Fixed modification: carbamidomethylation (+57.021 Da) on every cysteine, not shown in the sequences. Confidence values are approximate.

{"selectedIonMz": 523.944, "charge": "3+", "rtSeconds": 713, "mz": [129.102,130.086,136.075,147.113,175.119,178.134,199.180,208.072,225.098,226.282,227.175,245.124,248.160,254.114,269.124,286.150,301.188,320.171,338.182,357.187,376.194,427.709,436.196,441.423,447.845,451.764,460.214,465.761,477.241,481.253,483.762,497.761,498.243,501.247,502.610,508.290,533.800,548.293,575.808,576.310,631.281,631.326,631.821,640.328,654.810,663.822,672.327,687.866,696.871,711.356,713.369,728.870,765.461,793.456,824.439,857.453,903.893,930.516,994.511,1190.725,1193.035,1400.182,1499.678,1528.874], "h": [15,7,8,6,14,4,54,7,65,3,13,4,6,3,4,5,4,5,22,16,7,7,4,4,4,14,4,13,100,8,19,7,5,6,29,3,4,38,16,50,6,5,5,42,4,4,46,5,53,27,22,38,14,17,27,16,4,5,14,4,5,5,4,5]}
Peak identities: 175.119 (y1), 199.180 (a2), 227.175 (b2), 245.124 (y2-NH3), 286.150 (int. ER), 320.171 (int. HVT-H2O), 338.182 (int. HVT), 357.187 (y6 2+), 376.194 (y3), 460.214 (y4-NH3), 477.241 (y4), 497.761 (b8 2+), 502.610 (p-CH4SO 3+), 576.310 (y5), 640.328 (y11-CH4SO 2+), 672.327 (y11 2+), 696.871 (y12-CH4SO 2+), 713.369 (y6), 728.870 (y12 2+), 793.456 (b7-CH4SO), 857.453 (b7), 930.516 (b8-CH4SO), 994.511 (b8)
Proposed peptides:
1. IIERPTM(ox)HVTNSR [99%]
Molecular formula: C65H112N22O21S; Theoretical neutral mass: 1568.8093 Da; Backbone bonds with an ion: 7 of 12; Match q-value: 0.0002; Protein: Vacuolar segregation protein 7 (VAC7, P53950); Organism: Saccharomyces cerevisiae; Neutral mass: 1568.810 Da; Residues the ladder does not order: E3-M7, N11-S12

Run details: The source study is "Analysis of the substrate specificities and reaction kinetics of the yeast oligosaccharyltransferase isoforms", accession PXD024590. The sample was taken from Saccharomyces cerevisiae. Recorded for this sample: strain: BY4742 derivative; material: purified oligosaccharyltransferase complex; genotype: OST3 complex only (ost6 deletion, OST3 overexpression, OST4-1D4 tag); extract: tryptic peptides, EndoH deglycosylated. Proteins were cut into peptides with trypsin. Mass spectrometer: Q Exactive. Fragmentation method: HCD.